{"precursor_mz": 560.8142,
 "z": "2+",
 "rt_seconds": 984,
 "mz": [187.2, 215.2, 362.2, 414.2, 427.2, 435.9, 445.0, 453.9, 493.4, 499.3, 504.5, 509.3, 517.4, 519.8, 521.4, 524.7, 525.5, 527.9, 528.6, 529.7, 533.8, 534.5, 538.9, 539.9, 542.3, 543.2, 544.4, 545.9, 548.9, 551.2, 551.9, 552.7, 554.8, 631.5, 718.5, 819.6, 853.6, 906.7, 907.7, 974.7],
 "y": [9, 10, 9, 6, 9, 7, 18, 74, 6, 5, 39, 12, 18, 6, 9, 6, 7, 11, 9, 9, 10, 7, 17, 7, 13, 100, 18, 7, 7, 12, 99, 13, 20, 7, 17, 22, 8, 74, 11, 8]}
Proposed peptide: LTSTSNELKK
Confidence: 0.99
Alternatives: nothing close
Elemental formula: C47H85N13O18; Precursor mass error: +0.3 ppm; Backbone bonds with an ion: 7 of 9; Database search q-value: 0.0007; Order not shown by the fragments: E7-K9
Annotated peaks: 517.4 [y4], 631.5 [y5], 718.5 [y6], 819.6 [y7], 906.7 [y8], 453.9 [y8++], 504.5 [y9++], 215.2 [b2], 974.7 [b9], 499.3 [y4-H2O], 445.0 [y8-H2O++], 187.2 [a2], 551.9 [precursor-H2O++], 907.7 [y8 13C]

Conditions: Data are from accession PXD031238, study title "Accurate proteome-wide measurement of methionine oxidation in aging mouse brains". Taxonomy: Mus musculus. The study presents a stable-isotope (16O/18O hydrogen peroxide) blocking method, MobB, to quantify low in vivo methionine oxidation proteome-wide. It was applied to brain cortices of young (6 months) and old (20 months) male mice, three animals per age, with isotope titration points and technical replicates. Sample conditions: strain: C57BL/6; material: brain cortex. Digestion was done with trypsin. Fragment spectra were generated by CID and measured on Orbitrap Fusion Lumos. The fragment scans are low resolution (about ±0.5 m/z).